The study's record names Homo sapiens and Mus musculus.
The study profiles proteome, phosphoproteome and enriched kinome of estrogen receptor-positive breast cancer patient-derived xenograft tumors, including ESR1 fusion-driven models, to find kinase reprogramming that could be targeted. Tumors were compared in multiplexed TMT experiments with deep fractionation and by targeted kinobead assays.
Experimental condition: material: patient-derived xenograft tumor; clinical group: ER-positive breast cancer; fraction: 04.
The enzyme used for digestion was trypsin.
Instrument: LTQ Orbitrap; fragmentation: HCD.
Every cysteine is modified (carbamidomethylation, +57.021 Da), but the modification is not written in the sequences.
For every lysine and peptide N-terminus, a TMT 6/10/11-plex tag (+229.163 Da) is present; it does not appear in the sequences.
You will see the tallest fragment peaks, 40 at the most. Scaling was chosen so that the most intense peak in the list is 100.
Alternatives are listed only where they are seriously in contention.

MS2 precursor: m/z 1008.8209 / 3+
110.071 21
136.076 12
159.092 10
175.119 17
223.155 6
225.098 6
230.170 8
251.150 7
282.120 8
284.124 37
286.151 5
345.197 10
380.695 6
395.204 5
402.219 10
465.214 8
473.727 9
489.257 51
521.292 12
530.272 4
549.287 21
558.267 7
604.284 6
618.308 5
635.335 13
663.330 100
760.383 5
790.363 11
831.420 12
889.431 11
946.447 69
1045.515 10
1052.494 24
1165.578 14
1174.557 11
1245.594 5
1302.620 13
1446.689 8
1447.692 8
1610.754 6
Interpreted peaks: y1 175.12 | y3 489.26 | y4 604.28 | y5 790.36 | y6 889.43 | y7 1052.49 | y8 1165.58 | y11 1446.69 | b1 345.20 | b2 402.22 | b3 549.29 | b4 663.33 | b5 760.38 | b6 831.42 | b7 946.45 | b8 1045.52 | b9 1174.56 | b10 1245.59 | b11 1302.62 | y2-NH3 286.15 | a3 521.29 | a4 635.34 | internal HL-CO 223.16 | internal SH 225.10 | internal HL 251.15 | internal GSH 282.12 | internal PAD 284.12 | internal GSHL 395.20 | immonium H 110.07 | immonium Y 136.08 | immonium W 159.09 | tag ion 230.17 | y11 iso1 1447.69
Best match: DGFNPADVEAGLYGSHLYVWDWQR (0.99)
Modifications: only the fixed ones; Chemical formula: C137[13C]4H195N34[15N]O40; Error: +0.1 ppm; Explained intensity: 93%; Backbone bonds with an ion: 19 of 23; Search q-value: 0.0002; Protein match: Methanethiol oxidase (SELENBP1, Q13228); Precursor neutral mass: 3023.441 Da; Order taken from the database: L12-Y13, G14-H16, W22-Q23